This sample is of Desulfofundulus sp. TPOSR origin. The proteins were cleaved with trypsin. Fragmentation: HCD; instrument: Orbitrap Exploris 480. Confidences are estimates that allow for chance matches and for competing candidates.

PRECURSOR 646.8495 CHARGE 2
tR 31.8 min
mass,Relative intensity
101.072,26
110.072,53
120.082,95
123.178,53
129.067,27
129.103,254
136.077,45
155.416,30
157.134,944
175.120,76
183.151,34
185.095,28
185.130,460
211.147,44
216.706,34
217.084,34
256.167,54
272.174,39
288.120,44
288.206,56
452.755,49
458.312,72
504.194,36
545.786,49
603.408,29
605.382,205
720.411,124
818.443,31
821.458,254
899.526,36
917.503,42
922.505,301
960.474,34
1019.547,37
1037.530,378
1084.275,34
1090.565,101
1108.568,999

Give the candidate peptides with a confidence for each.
{"AIADTTDFGILR": 0.99}

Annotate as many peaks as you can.
Imm-F 120.082 | a2 157.134 | y1 175.120 | b2 185.130 | int. DT 217.084 | b3 256.167 | int. ADT 288.120 | y2 288.206 | y8-H2O^2 452.755 | y4 458.312 | y10-H2O^2 545.786 | y5 605.382 | y6 720.411 | y7 821.458 | y8 922.505 | y9 1037.530 | y10-H2O 1090.565 | y10 1108.568

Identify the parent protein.
Uncharacterized conserved protein, contains tandem ACT domains (SAMN02745219_02954, A0A1M6KRE1, Desulfofundulus thermosubterraneus), residues 35 to 46.

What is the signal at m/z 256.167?
The ion at m/z 256.167 is b3, corresponding to the first 3 residues (AIA), charge 1+.